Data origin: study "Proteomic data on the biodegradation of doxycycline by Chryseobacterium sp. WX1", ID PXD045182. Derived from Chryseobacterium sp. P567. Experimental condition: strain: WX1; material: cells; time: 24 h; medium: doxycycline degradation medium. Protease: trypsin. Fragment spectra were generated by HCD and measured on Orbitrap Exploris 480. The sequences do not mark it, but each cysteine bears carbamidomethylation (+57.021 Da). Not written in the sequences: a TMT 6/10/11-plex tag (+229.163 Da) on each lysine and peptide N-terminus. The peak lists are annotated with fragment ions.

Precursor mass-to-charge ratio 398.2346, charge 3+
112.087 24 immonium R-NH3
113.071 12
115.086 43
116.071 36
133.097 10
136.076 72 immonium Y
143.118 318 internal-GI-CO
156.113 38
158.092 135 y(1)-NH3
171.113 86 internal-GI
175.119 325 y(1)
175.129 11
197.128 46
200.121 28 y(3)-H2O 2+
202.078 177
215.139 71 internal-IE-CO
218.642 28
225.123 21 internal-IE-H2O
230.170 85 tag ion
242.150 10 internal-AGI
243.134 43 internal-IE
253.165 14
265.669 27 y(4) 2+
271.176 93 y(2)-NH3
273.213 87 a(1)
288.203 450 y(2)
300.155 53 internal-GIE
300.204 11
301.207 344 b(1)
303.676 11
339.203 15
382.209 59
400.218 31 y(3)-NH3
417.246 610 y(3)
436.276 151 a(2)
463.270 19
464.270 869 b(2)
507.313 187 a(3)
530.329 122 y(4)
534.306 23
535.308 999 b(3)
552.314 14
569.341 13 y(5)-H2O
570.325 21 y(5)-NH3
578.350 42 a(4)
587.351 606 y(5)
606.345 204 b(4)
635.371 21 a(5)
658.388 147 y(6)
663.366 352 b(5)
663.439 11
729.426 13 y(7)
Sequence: AYAAGIELR [secure]
Modified residues: only the fixed ones | Molecular formula: C51[13C]4H90N13[15N]O15 | Calculated monoisotopic mass: 1191.6815 Da | Precursor mass error: +0.4 ppm | Intensity explained: 92% | Precursor neutral mass: 1191.682 Da